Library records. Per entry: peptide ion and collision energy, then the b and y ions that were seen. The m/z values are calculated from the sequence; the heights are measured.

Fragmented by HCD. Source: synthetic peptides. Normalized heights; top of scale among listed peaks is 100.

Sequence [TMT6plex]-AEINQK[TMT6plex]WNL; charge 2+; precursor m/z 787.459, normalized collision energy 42
430.250|100 "b2"
301.207|43 "b1"
571.850|31 "b6^2+"
657.377|31 "b4"
543.334|27 "b3"
785.435|26 "b5"
789.482|13 "y4"
721.911|11 "b8^2+"
1031.583|9 "y6"
664.890|7 "b7^2+"
1144.668|7 "y7"
917.541|5 "y5"
1273.710|3 "y8"

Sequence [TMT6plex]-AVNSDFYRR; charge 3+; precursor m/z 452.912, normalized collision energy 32
321.180|100 "y4^2+"
175.119|66 "y1"
716.378|66 "b5"
400.276|33 "b2"
301.207|22 "b1"
514.319|22 "b3"
591.809|16 "b8^2+"
528.765|8 "y8^2+"
247.645|6 "y3^2+"
641.352|6 "y4"
378.693|5 "y5^2+"
494.283|5 "y3"
1026.509|5 "b7"
331.220|4 "y2"
479.230|3 "y7^2+"

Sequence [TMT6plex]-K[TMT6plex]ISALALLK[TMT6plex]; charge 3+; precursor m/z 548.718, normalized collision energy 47
429.794|100 "b4^2+"
376.276|96 "y1"
394.276|96 "b3^2+"
486.336|93 "b5^2+"
521.855|67 "b6^2+"
489.360|66 "y2"
294.218|39 "b1^2+"
673.481|36 "y4"
602.444|35 "y3"
587.428|27 "b1"
858.581|26 "b4"
429.305|25 "y6^2+"
350.760|23 "b2^2+"
787.544|20 "b3"
971.665|17 "b5"
786.565|13 "y5"
1042.703|11 "b6"
857.602|10 "y6"
700.512|9 "b2"
578.397|8 "b7^2+"
944.634|8 "y7"
1057.718|7 "y8"

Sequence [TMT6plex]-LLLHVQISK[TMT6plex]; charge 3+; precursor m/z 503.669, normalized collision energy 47
456.338|100 "b2"
569.422|84 "b3"
343.254|51 "b1"
463.308|39 "y2"
376.276|15 "y1"
576.392|14 "y3"
353.744|10 "b4^2+"
704.450|6 "y4"
706.481|6 "b4"
803.519|2 "y5"